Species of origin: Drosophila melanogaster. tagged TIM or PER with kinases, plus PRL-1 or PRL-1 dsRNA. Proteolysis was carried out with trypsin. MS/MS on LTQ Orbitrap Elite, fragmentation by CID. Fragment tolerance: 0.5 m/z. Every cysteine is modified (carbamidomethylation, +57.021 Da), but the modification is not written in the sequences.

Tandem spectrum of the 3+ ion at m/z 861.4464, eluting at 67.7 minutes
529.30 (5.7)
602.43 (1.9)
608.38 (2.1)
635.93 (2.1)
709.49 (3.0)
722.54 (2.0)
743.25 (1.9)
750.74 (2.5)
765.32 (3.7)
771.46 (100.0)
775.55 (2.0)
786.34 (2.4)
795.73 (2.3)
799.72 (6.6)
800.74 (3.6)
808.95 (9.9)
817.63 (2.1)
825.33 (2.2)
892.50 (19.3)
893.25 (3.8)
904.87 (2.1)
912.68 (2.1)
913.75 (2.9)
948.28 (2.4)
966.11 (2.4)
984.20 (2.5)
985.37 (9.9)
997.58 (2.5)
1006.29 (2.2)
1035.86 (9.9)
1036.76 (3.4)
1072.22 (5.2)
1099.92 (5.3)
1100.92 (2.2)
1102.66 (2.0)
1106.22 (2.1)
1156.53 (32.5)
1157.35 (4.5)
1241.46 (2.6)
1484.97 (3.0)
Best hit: TGLP(ox)GATGEP(ox)GKP(ox)ALCDLSLIEPLK (unlikely, 35%)
Neutral mass: 2581.317 Da
Fragment matches: y(7) = 799.72; y(8) = 912.68; y(13) = 1484.97; y(18) 2+ = 985.37; y(19) 2+ = 1035.86; y(21) 2+ = 1099.92; y(22) 2+ = 1156.53; y(22) 3+ = 771.46; y(23) 3+ = 808.95; y(24) 2+ = 1241.46; b(10) = 913.75